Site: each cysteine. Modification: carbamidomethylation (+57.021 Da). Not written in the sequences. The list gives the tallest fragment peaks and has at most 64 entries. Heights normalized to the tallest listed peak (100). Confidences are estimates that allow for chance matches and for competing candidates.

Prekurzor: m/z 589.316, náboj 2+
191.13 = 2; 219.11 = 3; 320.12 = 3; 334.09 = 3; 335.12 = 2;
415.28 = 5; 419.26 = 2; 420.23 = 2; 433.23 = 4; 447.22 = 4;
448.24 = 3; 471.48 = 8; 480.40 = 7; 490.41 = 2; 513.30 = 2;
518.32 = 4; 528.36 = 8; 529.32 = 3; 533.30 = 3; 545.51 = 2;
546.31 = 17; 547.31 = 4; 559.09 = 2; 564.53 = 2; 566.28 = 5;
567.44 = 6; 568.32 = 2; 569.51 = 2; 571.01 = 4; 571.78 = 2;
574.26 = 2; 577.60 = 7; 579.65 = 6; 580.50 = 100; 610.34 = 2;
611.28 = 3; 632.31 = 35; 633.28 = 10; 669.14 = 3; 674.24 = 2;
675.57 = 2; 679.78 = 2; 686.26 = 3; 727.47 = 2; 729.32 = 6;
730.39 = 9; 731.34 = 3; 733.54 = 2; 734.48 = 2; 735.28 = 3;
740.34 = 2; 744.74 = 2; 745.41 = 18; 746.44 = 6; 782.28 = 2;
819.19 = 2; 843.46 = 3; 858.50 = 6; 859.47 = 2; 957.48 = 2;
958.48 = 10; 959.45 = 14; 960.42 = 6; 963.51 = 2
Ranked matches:
#1 FATLLPDWSK [near certain, 99%]
Molecular formula: C57H84N12O15
Calculated monoisotopic mass: 1176.6179 Da
Explained intensity: 66%
Protein match: soluble epoxide hydrolase (KP509_38G056900, A0A8T2Q4W1)
Neutral mass: 1176.617 Da
Stretches of unproven order: F1-A2, P6-D7, W8-K10
Peak identities:
191.13 = 2 [a2]; 219.11 = 3 [b2]; 320.12 = 3 [b3]; 334.09 = 3 [n/a]; 335.12 = 2 [n/a];
415.28 = 5 [b4-H2O]; 419.26 = 2 [n/a]; 420.23 = 2 [y3]; 433.23 = 4 [b4]; 447.22 = 4 [n/a];
448.24 = 3 [n/a]; 471.48 = 8 [y8-H2O^2]; 480.40 = 7 [n/a]; 490.41 = 2 [n/a]; 513.30 = 2 [n/a];
518.32 = 4 [n/a]; 528.36 = 8 [b5-H2O]; 529.32 = 3 [b5-H2O isotope]; 533.30 = 3 [n/a]; 545.51 = 2 [n/a];
546.31 = 17 [b5]; 547.31 = 4 [b5 isotope]; 559.09 = 2 [n/a]; 564.53 = 2 [n/a]; 566.28 = 5 [n/a];
567.44 = 6 [n/a]; 568.32 = 2 [n/a]; 569.51 = 2 [n/a]; 571.01 = 4 [n/a]; 571.78 = 2 [n/a];
574.26 = 2 [n/a]; 577.60 = 7 [n/a]; 579.65 = 6 [n/a]; 580.50 = 100 [prec-H2O^2]; 610.34 = 2 [n/a];
611.28 = 3 [n/a]; 632.31 = 35 [y5]; 633.28 = 10 [y5 isotope]; 669.14 = 3 [n/a]; 674.24 = 2 [n/a];
675.57 = 2 [n/a]; 679.78 = 2 [n/a]; 686.26 = 3 [n/a]; 727.47 = 2 [n/a]; 729.32 = 6 [n/a];
730.39 = 9 [a7]; 731.34 = 3 [n/a]; 733.54 = 2 [n/a]; 734.48 = 2 [n/a]; 735.28 = 3 [n/a];
740.34 = 2 [n/a]; 744.74 = 2 [n/a]; 745.41 = 18 [y6]; 746.44 = 6 [y6 isotope]; 782.28 = 2 [n/a];
819.19 = 2 [n/a]; 843.46 = 3 [n/a]; 858.50 = 6 [y7]; 859.47 = 2 [y7 isotope]; 957.48 = 2 [n/a];
958.48 = 10 [n/a]; 959.45 = 14 [y8]; 960.42 = 6 [y8 isotope]; 963.51 = 2 [n/a]

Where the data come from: The analysed material came from Ceratopteris richardii. Recorded for this sample: run type: fraction series; material: frond extract; extract: native extract, size exclusion chromatography. The peptides result from digestion with trypsin. Run on Orbitrap Fusion. Fragments were measured at unit resolution, so match them within 0.5 m/z.